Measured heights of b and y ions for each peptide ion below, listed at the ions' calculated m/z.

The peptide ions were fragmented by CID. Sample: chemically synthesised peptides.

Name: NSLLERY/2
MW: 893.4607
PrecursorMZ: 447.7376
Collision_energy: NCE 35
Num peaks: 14
182.081 17 y1+
202.082 21 b2+
315.166 48 b3+
338.182 8 y2+
347.200 4 y5++
357.201 7 b6++
390.716 4 y6++
428.250 22 b4+
467.225 44 y3+
557.293 4 b5+
580.309 100 y4+
693.393 48 y5+
713.394 15 b6+
780.425 3 y6+

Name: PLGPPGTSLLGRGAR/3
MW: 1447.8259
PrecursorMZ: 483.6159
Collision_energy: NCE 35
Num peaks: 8
211.144 9 b2+
268.166 4 b3+
465.778 1 y9++
542.815 7 y11++
591.341 11 y12++
619.852 100 y13++
620.340 73 b7+
676.394 25 y14++

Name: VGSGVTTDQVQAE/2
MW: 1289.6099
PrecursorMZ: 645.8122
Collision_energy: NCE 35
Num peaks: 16
219.098 28 y2+
301.151 4 b4+
347.156 24 y3+
400.219 24 b5+
446.225 11 y4+
501.267 11 b6+
574.283 11 y5+
602.314 22 b7+
689.310 20 y6+
717.341 9 b8+
790.358 13 y7+
845.400 19 b9+
891.405 41 y8+
944.468 61 b10+
1072.527 100 b11+
1143.564 35 b12+

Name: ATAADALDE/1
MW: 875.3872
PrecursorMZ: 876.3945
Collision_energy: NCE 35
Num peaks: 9
430.193 7 b5+
447.209 3 y4+
501.230 25 b6+
562.235 4 y5+
614.314 100 b7+
633.273 8 y6+
704.310 13 y7+
729.341 100 b8+
805.357 1 y8+

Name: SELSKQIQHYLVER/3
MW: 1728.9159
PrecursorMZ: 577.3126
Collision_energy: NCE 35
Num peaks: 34
175.119 8 y1+
217.082 18 b2+
273.150 1 b5++
304.162 5 y2+
330.166 6 b3+
340.192 1 y5++
393.721 2 b7++
403.230 15 y3+
408.722 13 y6++
417.198 4 b4+
457.751 4 b8++
472.751 4 y7++
516.314 36 y4+
526.280 25 b9++
529.293 5 y8++
545.293 11 b5+
593.322 15 y9++
607.812 16 b10++
657.370 19 y10++
664.354 11 b11++
673.352 5 b6+
679.377 43 y5+
700.886 82 y11++
713.888 8 b12++
757.428 100 y12++
778.409 32 b13++
786.436 6 b7+
816.436 25 y6+
821.949 2 y13++
914.494 12 b8+
944.495 4 y7+
1051.553 2 b9+
1057.579 3 y8+
1185.637 2 y9+

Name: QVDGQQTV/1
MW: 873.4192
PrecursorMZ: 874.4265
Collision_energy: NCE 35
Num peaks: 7
347.193 11 y3+
400.183 19 b4+
528.241 31 b5+
532.273 6 y5+
647.299 44 y6+
656.300 78 b6+
757.348 100 b7+

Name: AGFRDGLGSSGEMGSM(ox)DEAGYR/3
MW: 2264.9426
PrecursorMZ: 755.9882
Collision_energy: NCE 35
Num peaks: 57
274.135 2 b5++
276.134 1 b3+
298.145 2 y5++
302.646 2 b6++
338.182 6 y2+
355.659 3 y6++
359.188 2 b7++
387.698 6 b8++
395.204 18 y3+
429.177 4 y7++
431.214 2 b9++
432.235 4 b4+
466.241 25 y4+
472.693 5 y8++
474.730 3 b10++
501.203 9 y9++
503.241 5 b11++
547.262 9 b5+
566.724 18 y10++
567.762 30 b12++
595.283 22 y5+
604.284 9 b6+
631.245 9 y11++
633.283 22 b13++
659.756 13 y12++
661.793 12 b14++
703.272 36 y13++
705.309 13 b15++
710.310 55 y6+
717.368 28 b7+
746.788 100 y14++
774.389 19 b8+
775.298 16 y15++
778.827 10 b16++
831.840 5 y16++
836.341 19 b17++
857.346 10 y7+
860.351 13 y17++
861.421 30 b9+
900.862 11 b18++
917.865 4 y18++
936.380 30 b19++
944.378 14 y8+
948.453 17 b10+
964.891 7 b20++
995.915 6 y19++
1001.399 29 y9+
1005.475 9 b11+
1046.423 20 b21++
1069.449 5 y20++
1097.960 3 y21++
1132.440 17 y10+
1134.517 21 b12+
1261.482 3 y11+
1265.558 8 b13+
1318.504 3 y12+
1322.579 2 b14+

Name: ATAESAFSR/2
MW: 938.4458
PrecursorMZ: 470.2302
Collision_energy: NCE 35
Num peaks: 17
173.092 21 b2+
175.119 3 y1+
244.129 2 b3+
262.151 14 y2+
373.172 28 b4+
384.188 27 y7++
409.219 38 y3+
434.712 10 y8++
460.204 12 b5+
480.257 27 y4+
531.241 16 b6+
567.289 60 y5+
678.309 11 b7+
696.331 35 y6+
765.341 4 b8+
767.368 100 y7+
868.416 1 y8+

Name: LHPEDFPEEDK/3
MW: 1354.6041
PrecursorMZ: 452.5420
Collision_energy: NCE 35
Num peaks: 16
251.150 3 b2+
262.140 2 y2+
296.640 2 b5++
309.142 100 y5++
370.174 49 b6++
382.677 5 y6++
391.182 3 y3+
418.701 12 b7++
477.246 3 b4+
483.222 3 b8++
520.225 14 y4+
547.743 2 b9++
553.238 9 y9++
592.273 19 b5+
617.278 60 y5+
739.341 42 b6+

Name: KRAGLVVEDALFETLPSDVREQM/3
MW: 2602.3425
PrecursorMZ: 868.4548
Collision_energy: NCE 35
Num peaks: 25
481.224 4 y8++
563.261 3 y4+
576.840 3 b11++
625.414 1 b6+
650.375 5 b12++
662.329 7 y5+
714.896 9 b13++
724.483 1 b7+
726.345 1 y12++
765.420 11 b14++
777.356 3 y6+
821.962 100 b15++
853.525 1 b8+
961.441 62 y8+
968.552 1 b9+
971.518 7 b18++
1021.052 5 b19++
1074.525 5 y9+
1099.102 1 b20++
1152.674 2 b11+
1163.624 2 b21++
1175.573 5 y10+
1227.653 1 b22++
1304.615 2 y11+
1451.683 1 y12+

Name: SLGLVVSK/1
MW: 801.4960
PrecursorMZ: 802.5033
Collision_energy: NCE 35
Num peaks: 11
234.145 8 y2+
258.145 27 b3+
333.213 86 y3+
371.229 45 b4+
432.282 58 y4+
470.297 100 b5+
545.366 14 y5+
569.366 44 b6+
602.387 70 y6+
656.398 25 b7+
715.471 5 y7+

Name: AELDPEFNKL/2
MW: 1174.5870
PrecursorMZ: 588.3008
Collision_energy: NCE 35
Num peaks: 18
201.087 28 b2+
260.197 7 y2+
314.171 12 b3+
374.240 19 y3+
429.198 55 b4+
488.261 27 y8++
521.308 9 y4+
522.753 19 b9++
526.251 2 b5+
552.782 2 y9++
650.351 2 y5+
655.293 11 b6+
747.404 100 y6+
802.362 11 b7+
862.430 39 y7+
916.405 15 b8+
975.515 42 y8+
1044.500 6 b9+

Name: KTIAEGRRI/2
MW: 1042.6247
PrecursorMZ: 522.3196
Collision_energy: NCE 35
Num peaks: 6
407.748 10 y7++
456.772 100 b8++
458.272 30 y8++
501.326 50 y4+
543.314 20 b5+
756.436 20 b7+